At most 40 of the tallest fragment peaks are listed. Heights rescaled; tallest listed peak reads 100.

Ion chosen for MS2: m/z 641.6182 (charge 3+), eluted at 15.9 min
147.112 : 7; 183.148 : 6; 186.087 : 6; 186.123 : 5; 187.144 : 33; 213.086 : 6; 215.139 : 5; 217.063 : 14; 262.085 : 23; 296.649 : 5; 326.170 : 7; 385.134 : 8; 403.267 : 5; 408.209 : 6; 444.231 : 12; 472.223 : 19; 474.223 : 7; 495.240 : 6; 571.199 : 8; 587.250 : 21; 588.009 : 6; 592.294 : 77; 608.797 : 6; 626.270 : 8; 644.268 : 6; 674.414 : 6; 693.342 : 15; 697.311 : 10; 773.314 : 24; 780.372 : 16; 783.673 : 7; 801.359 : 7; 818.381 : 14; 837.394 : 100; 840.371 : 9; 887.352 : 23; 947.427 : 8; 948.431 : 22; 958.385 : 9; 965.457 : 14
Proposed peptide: M(+15.99)NPIDGENAQGSTPSSSSK 99%
Chemical formula: C75H123N23O34S; Calculated monoisotopic mass: 1921.8323 Da; Explained intensity: 71%; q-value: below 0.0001; Protein: Ubiquitin carboxyl-terminal hydrolase (SMACR_06800, A0A8S8ZPZ3); Taxon: Sordaria macrospora; Measured neutral mass: 1921.833 Da
What each peak is:
147.112 : 7 = y1+; 183.148 : 6 = unassigned; 186.087 : 6 = int NA; 186.123 : 5 = unassigned; 187.144 : 33 = unassigned; 213.086 : 6 = unassigned; 215.139 : 5 = unassigned; 217.063 : 14 = unassigned; 262.085 : 23 = b2+; 296.649 : 5 = y6++; 326.170 : 7 = int PID; 385.134 : 8 = unassigned; 403.267 : 5 = unassigned; 408.209 : 6 = y4+; 444.231 : 12 = a4+; 472.223 : 19 = b4+; 474.223 : 7 = y10-H2O++; 495.240 : 6 = y5+; 571.199 : 8 = unassigned; 587.250 : 21 = b5+; 588.009 : 6 = unassigned; 592.294 : 77 = y6+; 608.797 : 6 = unassigned; 626.270 : 8 = unassigned; 644.268 : 6 = b6+; 674.414 : 6 = unassigned; 693.342 : 15 = y7+; 697.311 : 10 = unassigned; 773.314 : 24 = b7+; 780.372 : 16 = y8+; 783.673 : 7 = unassigned; 801.359 : 7 = unassigned; 818.381 : 14 = unassigned; 837.394 : 100 = y9+; 840.371 : 9 = unassigned; 887.352 : 23 = b8+; 947.427 : 8 = unassigned; 948.431 : 22 = y10-NH3+; 958.385 : 9 = b9+; 965.457 : 14 = y10+

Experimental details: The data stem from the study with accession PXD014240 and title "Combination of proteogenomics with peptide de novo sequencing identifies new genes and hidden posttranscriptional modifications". Organism: Sordaria macrospora. Sample details: strain: R19027 (wild type); genotype: wild type; genome: PRJNA391581; material: mycelium; time: 7 days; medium: BMM liquid medium; method: trypsin digestion, pH 8. Digestion enzyme: trypsin.